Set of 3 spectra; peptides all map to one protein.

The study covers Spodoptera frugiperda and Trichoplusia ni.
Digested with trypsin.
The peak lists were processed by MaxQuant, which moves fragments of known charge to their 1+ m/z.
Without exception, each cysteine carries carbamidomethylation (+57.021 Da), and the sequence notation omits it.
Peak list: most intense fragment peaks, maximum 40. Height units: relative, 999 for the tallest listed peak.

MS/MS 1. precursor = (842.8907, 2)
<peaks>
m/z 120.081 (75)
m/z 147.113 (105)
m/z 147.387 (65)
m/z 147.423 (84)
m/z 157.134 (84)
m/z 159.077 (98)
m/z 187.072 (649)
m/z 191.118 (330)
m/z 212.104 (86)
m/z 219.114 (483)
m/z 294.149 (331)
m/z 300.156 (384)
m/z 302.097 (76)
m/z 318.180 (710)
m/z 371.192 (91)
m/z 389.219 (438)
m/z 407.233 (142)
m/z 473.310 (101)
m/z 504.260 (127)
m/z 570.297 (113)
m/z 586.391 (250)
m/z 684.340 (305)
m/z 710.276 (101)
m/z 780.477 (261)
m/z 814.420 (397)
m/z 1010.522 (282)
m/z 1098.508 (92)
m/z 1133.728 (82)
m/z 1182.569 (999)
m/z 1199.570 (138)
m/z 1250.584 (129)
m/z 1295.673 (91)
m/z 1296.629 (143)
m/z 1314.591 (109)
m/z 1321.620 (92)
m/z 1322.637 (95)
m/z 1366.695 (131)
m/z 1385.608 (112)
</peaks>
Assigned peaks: y1 +K = 147.113 | y2 +M[Oxidation] = 294.149 | y3 +L = 407.233 | y4 +Y = 570.297 | y5 +N = 684.340 | y9 = 1098.508 | y10 +T = 1199.570 | y11 +D = 1314.591 | b2 +GE = 187.072 | b3 +L = 300.156 | b4 +A = 371.192 | y11-CH4SO = 1250.584 | a2 = 159.077 | DDA internal = 302.097
Candidate: GELADTDDALNYLM[Oxidation]K (high, 99%)

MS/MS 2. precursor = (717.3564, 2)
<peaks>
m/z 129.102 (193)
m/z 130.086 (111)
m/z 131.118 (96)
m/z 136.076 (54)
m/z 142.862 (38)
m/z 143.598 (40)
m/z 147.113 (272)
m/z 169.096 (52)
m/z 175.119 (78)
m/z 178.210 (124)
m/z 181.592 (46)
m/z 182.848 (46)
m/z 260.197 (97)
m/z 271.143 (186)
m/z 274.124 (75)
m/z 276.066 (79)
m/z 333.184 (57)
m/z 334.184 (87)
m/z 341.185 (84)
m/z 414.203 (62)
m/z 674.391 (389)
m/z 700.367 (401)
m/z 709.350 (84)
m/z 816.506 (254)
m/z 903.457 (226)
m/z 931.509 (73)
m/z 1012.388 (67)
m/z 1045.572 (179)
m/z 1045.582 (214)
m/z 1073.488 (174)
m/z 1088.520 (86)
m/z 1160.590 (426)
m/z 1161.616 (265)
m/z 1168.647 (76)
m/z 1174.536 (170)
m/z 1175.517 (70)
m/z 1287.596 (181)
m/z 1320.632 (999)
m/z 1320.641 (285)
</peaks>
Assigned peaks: y1 +K = 147.113 | y2 +L = 260.197 | y7 = 816.506 | y8 +D = 931.509 | y9 +N = 1045.572 | y10 +D = 1160.590 | y11 +C = 1320.632 | b2 +IC = 274.124 | b9 = 1073.488 | b10 +T = 1174.536 | b11 +L = 1287.596 | y1-H2O = 129.102 | y1-NH3 = 130.086 | CD internal = 276.066 | NDAL internal = 414.203
Candidate: ICDNDALRDTLK (high, 99%)

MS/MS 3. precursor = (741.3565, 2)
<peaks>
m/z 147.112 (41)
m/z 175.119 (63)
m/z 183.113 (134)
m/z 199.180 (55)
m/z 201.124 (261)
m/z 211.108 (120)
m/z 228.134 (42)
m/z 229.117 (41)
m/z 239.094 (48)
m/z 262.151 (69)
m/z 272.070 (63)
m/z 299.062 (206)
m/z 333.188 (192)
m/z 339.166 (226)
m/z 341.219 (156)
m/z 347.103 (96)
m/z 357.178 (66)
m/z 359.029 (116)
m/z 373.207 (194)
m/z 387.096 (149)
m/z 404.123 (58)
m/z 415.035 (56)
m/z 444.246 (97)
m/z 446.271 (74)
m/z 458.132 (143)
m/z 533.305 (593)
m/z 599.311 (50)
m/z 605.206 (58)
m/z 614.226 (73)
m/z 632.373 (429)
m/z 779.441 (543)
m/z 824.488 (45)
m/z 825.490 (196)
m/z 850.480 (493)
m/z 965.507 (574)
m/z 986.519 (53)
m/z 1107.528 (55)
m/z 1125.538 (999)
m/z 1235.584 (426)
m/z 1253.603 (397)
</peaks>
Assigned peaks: y1 +R = 175.119 | y2 +S = 262.151 | y3 +A = 333.188 | y4 +I = 446.271 | y5 +S = 533.305 | y6 +V = 632.373 | y7 +F = 779.441 | y8 +A = 850.480 | y9 +D = 965.507 | y10 +C = 1125.538 | y11 +Q = 1253.603 | b2 +EV = 229.117 | b3 +Q = 357.178 | y10-H2O = 1107.528 | y11-H2O = 1235.584 | b2-H2O = 211.108 | b3-H2O = 339.166 | b5-H2O = 614.226 | a2 = 201.124 | VQ internal = 228.134 | CDA internal = 347.103 | QCD internal = 404.123
Candidate: EVQCDAFVSIASR (high, 99%)

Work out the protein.
UDP-glucose:glycoprotein glucosyltransferase (LOC113492729, A0A7E5VCZ8, Trichoplusia ni).